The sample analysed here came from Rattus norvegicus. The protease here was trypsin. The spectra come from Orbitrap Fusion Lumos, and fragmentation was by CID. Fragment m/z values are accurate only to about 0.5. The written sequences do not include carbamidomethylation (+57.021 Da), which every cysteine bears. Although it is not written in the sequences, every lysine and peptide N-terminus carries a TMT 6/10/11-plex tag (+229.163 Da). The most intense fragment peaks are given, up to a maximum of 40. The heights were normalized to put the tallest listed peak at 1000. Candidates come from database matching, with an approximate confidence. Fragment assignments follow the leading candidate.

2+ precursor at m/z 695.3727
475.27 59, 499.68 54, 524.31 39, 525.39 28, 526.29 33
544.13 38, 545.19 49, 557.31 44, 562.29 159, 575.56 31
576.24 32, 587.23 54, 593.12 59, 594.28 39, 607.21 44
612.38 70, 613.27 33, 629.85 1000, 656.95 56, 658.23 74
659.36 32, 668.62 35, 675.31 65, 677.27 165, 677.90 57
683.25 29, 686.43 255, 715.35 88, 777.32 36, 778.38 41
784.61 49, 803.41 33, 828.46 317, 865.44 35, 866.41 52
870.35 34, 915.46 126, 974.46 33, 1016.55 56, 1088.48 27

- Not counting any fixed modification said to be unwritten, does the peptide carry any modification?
  Negative.

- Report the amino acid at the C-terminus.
  Residue: leucine or isoleucine (L/I).

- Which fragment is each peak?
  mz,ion
828.46,b5
686.43,precursor-H2O++
562.29,y6
915.46,b6
715.35,b4
675.31,y7
475.27,y5
1016.55,b7
587.23,b3
545.19,y6-NH3
803.41,y8

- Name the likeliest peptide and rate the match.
  DEIQISTGNAL
Reliability: 0.99

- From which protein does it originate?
  Serine protease inhibitor A3N (Serpina3n, P09006), residues 129 to 139; it is shared, with other genes numbering 2.

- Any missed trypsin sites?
  Missed cleavages: none.